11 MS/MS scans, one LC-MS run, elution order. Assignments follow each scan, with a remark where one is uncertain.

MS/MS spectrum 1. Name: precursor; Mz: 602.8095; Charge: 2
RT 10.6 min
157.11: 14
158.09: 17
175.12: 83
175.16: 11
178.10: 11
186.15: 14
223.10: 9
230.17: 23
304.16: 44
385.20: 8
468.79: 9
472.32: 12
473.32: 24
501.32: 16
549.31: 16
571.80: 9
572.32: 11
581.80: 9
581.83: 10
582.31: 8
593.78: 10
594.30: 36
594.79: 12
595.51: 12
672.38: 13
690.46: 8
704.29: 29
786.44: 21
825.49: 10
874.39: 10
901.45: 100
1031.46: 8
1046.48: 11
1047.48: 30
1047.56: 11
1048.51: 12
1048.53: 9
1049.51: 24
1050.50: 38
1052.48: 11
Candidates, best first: {"[TMT6plex]-TGIGGGNDER": "confident, 99%"}
Modifications: a TMT 6/10/11-plex tag on the N-terminus; Precursor neutral mass: 1203.604 Da
Peak identities:
y1 175.12
y2 304.16
y7 704.29
y9 874.39
b3 501.32
b6 672.38
b7 786.44
b8 901.45
y1-NH3 158.09
a3 473.32
parent-NH3²⁺ 594.30
cleaved tag 230.17

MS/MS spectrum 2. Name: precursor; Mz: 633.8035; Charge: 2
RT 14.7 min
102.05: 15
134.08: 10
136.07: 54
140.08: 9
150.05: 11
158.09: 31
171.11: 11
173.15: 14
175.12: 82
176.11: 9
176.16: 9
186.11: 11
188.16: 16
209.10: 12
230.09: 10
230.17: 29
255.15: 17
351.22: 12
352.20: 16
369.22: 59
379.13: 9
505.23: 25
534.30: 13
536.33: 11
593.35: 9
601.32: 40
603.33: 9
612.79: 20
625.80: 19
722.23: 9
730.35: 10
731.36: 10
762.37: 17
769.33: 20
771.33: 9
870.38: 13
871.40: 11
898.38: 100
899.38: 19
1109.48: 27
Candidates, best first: {"[TMT6plex]-C[Carbamidomethyl]DTYEPPR": "fairly confident, 95%"}
Modifications: a TMT 6/10/11-plex tag on the N-terminus and carbamidomethylation on C1; Precursor neutral mass: 1265.592 Da
Peak identities:
y1 175.12
y3 369.22
y6 762.37
b2 505.23
b4 769.33
b5 898.38
y1-NH3 158.09
y2-NH3 255.15
y3-NH3 352.20
immonium E 102.05
immonium Y 136.07
cleaved tag 230.17

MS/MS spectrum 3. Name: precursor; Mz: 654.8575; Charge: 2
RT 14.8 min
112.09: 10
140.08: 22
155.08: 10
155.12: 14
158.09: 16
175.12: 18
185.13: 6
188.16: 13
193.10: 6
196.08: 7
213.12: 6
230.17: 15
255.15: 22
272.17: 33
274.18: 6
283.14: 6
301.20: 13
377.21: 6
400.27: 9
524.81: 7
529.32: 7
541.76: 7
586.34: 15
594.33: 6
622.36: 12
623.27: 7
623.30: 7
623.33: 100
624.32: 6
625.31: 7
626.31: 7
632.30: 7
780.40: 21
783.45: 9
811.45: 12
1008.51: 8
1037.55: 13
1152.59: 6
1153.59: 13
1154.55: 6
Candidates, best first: {"[TMT6plex]-AVEGPQPEPR": "confident, 99%"}
Modifications: a TMT 6/10/11-plex tag on the N-terminus; Precursor neutral mass: 1307.700 Da
Peak identities:
y1 175.12
y2 272.17
y7 780.40
y9 1008.51
b1 301.20
b2 400.27
b3 529.32
b4 586.34
b6 811.45
b8 1037.55
y1-NH3 158.09
y2-NH3 255.15
a6 783.45
internal GPQ 283.14
immonium R-NH3 112.09
cleaved tag 230.17

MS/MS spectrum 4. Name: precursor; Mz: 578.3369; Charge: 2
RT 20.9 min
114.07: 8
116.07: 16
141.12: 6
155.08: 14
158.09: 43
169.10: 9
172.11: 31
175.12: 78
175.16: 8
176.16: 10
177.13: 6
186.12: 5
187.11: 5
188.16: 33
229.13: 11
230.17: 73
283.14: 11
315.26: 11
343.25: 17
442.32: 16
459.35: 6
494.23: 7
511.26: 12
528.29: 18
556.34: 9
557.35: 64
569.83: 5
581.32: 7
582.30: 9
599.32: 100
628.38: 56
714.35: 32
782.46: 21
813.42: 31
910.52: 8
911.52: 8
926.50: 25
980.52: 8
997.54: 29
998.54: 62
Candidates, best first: {"[TMT6plex]-LVDAPGQAR": "confident, 99%"}
Modifications: a TMT 6/10/11-plex tag on the N-terminus; Precursor neutral mass: 1154.659 Da
Peak identities:
y1 175.12
y5 528.29
y6 599.32
y7 714.35
y8 813.42
b1 343.25
b2 442.32
b3 557.35
b4 628.38
b6 782.46
b7 910.52
y1-NH3 158.09
y2-NH3 229.13
y5-NH3 511.26
y6-NH3 582.30
a1 315.26
internal PG 155.08
internal AP 169.10
internal PGQ 283.14
cleaved tag 230.17
b7 iso1 911.52

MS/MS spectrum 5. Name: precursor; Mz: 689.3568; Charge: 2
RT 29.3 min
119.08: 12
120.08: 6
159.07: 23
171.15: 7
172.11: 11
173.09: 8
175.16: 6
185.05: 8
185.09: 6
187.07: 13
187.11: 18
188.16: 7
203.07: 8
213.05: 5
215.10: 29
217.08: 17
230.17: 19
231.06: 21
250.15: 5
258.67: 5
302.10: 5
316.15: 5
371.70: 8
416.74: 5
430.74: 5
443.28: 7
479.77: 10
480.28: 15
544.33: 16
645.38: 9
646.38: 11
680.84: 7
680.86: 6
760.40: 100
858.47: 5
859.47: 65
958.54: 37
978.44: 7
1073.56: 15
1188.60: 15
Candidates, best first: {"[TMT6plex]-IGSGC[Carbamidomethyl]GEQ[Deamidated]LAR": "doubtful, 25%", "[TMT6plex]-IGSGC[Carbamidomethyl]GEQLAR with an M+1 precursor": "doubtful, 25%"}
Precursor neutral mass: 1376.699 Da
Peak identities, assuming the first:
y9 978.44
b4 544.33
parent-NH3²⁺ 680.84
cleaved tag 230.17

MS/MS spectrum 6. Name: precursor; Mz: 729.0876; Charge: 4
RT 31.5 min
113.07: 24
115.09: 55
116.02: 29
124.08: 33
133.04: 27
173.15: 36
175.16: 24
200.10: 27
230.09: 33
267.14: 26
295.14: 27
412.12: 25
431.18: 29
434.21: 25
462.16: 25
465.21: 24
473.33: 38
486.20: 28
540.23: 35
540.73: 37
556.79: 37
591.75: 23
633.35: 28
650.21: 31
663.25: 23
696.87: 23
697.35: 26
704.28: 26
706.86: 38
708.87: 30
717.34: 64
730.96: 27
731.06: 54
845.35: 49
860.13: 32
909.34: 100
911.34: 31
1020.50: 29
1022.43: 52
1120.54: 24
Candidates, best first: {"[TMT6plex]-C[Carbamidomethyl]M[Oxidation]PC[Carbamidomethyl]DIGTTSLPGSATC[Carbamidomethyl]EPC[Carbamidomethyl]PK[TMT6plex]": "tentative, 60%"}
Precursor neutral mass: 2912.321 Da
Peak identities:
y2 473.33
y3 633.35
y7 1120.54
b5 909.34
b6 1022.43

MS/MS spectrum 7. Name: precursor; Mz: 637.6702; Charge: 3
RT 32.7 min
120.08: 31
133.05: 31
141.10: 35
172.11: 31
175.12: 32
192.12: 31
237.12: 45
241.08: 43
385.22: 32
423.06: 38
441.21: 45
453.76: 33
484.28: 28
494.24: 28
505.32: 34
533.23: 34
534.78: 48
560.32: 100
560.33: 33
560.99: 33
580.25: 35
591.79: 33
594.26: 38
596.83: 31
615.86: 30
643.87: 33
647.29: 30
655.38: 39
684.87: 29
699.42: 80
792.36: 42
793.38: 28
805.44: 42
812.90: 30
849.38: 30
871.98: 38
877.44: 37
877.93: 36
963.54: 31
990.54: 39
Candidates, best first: {"[TMT6plex]-FGEVMDVVIVRDM[Oxidation]R": "doubtful, 20%", "[TMT6plex]-C[Carbamidomethyl]IGELSFRSQ[Deamidated]ASAVR": "doubtful, 10%", "[TMT6plex]-C[Carbamidomethyl]IGELSFRSQASAVR with an M+1 precursor": "doubtful, 10%"}
Precursor neutral mass: 1909.989 Da
Peak identities, assuming the first:
y6 805.44
immonium F 120.08

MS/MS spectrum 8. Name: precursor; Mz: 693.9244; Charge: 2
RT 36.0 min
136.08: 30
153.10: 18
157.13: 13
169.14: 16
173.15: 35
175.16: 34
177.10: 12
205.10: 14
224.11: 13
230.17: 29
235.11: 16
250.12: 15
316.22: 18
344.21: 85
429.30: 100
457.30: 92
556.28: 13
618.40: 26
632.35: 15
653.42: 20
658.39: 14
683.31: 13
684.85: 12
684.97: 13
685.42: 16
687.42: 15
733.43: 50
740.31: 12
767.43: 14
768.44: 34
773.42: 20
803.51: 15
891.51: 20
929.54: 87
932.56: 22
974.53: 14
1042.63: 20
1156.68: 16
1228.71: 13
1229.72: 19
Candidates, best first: {"[TMT6plex]-NIPVDLEK[TMT6plex] with an M+1 precursor": "fairly confident, 85%"}
Modifications: a TMT 6/10/11-plex tag on the N-terminus and a TMT 6/10/11-plex tag on K8; Precursor neutral mass: 1385.834 Da (M+1 peak)
Peak identities:
y3 618.40
y4 733.43
y6 929.54
y7 1042.63
b1 344.21
b2 457.30
b4 653.42
b5 768.44
a1 316.22
a2 429.30
cleaved tag 230.17

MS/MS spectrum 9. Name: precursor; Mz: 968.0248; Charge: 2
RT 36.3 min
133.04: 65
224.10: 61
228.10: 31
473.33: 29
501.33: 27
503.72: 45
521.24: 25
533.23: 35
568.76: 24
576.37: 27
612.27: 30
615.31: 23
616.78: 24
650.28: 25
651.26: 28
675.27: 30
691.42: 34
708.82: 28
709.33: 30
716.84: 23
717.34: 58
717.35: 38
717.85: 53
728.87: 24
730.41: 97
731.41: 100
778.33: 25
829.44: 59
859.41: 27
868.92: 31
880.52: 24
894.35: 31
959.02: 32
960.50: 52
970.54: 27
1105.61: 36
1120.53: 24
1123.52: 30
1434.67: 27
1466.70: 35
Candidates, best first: {"[TMT6plex]-GWLGGEGGAQTDLSK[TMT6plex] with an M+1 precursor": "tentative, 40%"}
Precursor neutral mass: 1934.035 Da (M+1 peak)
Peak identities:
y4 691.42
y9 1105.61
b6 829.44
parent-NH3²⁺ 959.02

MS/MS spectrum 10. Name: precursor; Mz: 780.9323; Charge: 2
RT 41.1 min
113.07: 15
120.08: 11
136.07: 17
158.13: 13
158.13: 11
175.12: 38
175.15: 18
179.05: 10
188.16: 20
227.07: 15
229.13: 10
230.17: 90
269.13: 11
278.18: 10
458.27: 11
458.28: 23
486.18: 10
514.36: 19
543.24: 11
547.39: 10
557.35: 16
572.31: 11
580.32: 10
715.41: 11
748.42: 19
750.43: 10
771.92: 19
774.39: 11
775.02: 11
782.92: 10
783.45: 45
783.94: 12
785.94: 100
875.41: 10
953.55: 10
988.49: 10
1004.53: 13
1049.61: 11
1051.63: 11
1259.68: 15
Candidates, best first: {"[TMT6plex]-LDVPIVNYDQR": "doubtful, 25%", "[TMT6plex]-EVVDSSIGAIWR": "doubtful, 10%"}
Precursor neutral mass: 1559.850 Da
Peak identities, assuming the first:
y1 175.12
y8 1004.53
b2 458.28
b3 557.35
parent-H2O²⁺ 771.92
immonium Y 136.07

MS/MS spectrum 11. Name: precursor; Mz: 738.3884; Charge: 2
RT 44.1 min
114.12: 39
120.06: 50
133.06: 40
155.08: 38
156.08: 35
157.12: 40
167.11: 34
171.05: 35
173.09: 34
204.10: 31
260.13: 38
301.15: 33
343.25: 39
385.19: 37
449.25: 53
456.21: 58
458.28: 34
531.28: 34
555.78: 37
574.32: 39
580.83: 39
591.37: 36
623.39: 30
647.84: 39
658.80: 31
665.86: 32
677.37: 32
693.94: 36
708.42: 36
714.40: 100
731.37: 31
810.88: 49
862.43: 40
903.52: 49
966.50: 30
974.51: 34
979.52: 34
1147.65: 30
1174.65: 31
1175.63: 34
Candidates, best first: no reliable match
Precursor neutral mass: 1474.762 Da

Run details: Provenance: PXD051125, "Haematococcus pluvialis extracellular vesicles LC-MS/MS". Experimental condition: organism: Haematococcus pluvialis; material: extracellular vesicles from culture medium; treatment: high light (350 µmol/m2/s) and sodium acetate (45 mM) stress; extract: exosome protein extraction kit, tryptic peptides; method: TMT labelling, HPLC fractionation, LC-MS/MS. enzyme=trypsin.